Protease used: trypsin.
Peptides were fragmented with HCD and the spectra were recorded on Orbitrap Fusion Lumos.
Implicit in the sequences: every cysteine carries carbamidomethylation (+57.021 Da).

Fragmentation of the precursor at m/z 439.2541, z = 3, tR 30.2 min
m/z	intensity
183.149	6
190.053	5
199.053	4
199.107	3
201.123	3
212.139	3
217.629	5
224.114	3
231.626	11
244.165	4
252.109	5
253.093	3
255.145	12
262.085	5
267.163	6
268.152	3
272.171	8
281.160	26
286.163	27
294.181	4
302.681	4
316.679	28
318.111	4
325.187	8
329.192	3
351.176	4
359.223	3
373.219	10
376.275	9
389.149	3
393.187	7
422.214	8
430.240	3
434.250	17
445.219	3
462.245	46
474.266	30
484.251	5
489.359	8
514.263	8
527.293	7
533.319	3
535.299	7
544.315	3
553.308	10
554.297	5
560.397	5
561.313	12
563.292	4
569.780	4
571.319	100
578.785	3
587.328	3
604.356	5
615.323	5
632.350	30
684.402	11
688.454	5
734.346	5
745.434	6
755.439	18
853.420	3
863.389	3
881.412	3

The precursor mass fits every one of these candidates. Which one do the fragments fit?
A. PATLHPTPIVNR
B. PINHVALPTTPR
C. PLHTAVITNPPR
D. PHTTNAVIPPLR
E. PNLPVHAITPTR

Answer: B, PINHVALPTTPR. b and y ions matched: 1 for A, 16 for B, 5 for C, 1 for D and 5 for E.

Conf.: 99%
Assignments: 272.171 (y2), 373.219 (y3), 474.266 (y4), 571.319 (y5), 286.163 (y5(2+)), 684.402 (y6), 755.439 (y7), 553.308 (y10(2+)), 325.187 (b3), 462.245 (b4), 231.626 (b4(2+)), 561.313 (b5), 281.160 (b5(2+)), 632.350 (b6), 316.679 (b6(2+)), 745.434 (b7), 255.145 (y2-NH3), 554.297 (y5-NH3), 445.219 (b4-NH3), 615.323 (b6-NH3), 183.149 (a2), 434.250 (a4), 533.319 (a5), 604.356 (a6), 199.107 (int(PT)), 224.114 (int(NH-CO)), 252.109 (int(NH)), 351.176 (int(NHV)), 422.214 (int(NHVA))